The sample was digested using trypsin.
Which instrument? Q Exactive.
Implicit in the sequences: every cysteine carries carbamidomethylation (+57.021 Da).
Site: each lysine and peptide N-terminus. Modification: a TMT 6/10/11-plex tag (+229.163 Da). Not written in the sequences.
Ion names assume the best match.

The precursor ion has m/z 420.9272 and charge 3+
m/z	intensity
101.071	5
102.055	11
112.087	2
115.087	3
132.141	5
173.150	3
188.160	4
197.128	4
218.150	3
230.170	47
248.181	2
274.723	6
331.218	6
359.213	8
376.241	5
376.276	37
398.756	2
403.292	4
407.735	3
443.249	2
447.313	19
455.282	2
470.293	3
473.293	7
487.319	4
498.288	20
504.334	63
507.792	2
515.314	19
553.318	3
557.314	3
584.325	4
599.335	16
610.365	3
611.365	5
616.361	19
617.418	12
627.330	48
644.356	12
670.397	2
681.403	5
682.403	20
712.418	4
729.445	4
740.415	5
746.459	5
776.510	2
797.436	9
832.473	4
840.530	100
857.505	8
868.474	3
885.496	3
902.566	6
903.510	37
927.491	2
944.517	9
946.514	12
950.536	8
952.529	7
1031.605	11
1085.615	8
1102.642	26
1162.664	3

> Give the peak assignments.
y1+ +K = 376.276; y2+ +A = 447.313; y3+ +G = 504.334; y4+ +I = 617.418; y5+ +E = 746.459; y6+ +R = 902.566; b1+ +E = 359.213; b2+ +R = 515.314; b3+ +E = 644.356; b5++ +IG = 407.735; b6+ +A = 885.496; b6++ = 443.249; b2-NH3+ = 498.288; b3-NH3+ = 627.330; b4-NH3+ = 740.415; b5-NH3+ = 797.436; b6-NH3+ = 868.474; a1+ = 331.218; a2+ = 487.319; a3+ = 616.361; a6+ = 857.505; imm E = 102.055; imm R-NH3 = 112.087; tag ion = 230.170

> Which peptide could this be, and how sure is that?
EREIGAK, very high, 99%